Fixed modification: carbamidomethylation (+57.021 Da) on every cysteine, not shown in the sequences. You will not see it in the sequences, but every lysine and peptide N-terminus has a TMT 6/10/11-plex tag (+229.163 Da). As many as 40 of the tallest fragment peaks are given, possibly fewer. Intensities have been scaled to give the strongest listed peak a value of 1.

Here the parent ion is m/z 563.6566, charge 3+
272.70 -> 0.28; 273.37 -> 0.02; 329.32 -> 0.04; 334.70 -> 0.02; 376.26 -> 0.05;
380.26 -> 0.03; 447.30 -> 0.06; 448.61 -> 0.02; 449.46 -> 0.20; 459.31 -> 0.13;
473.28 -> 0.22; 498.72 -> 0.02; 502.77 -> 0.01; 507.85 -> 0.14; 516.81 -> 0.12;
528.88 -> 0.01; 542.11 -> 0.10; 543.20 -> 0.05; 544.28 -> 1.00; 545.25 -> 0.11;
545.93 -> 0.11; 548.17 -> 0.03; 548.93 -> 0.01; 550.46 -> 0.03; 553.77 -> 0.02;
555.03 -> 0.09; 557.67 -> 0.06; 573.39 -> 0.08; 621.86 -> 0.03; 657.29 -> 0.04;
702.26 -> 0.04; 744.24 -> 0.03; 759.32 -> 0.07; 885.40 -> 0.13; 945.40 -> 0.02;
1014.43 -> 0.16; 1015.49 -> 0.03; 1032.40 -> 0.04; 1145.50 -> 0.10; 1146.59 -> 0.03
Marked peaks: 272.70 y3++, 329.32 y4++, 376.26 y1, 380.26 b5++, 447.30 y2, 473.28 b6++, 507.85 b7-H2O++, 516.81 b7++, 542.11 b3, 544.28 y3, 545.25 y3 13C, 557.67 precursor-H2O+++, 573.39 b8++, 621.86 b9++, 702.26 b4, 744.24 y5, 759.32 b5, 945.40 b6, 1014.43 b7-H2O, 1015.49 b7-H2O 13C, 1032.40 b7, 1145.50 b8, 1146.59 b8 13C
Assignment: LQACGWSLPAK (0.99)
Elemental formula: C71[13C]8H127N17[15N]2O19S | Monoisotopic mass: 1687.9485 Da | Mass error: -0.3 ppm | Intensity explained: 75% | Observed mass: 1687.948 Da

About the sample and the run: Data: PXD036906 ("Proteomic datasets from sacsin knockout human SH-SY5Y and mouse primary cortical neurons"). The sample comes from Mus musculus. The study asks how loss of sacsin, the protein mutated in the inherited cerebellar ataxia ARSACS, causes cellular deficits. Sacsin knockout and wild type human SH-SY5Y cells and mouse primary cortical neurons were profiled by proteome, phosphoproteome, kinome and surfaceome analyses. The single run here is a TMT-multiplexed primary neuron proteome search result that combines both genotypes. Proteins were proteolysed with trypsin. These are CID spectra. Fragment m/z values are accurate only to about 0.5.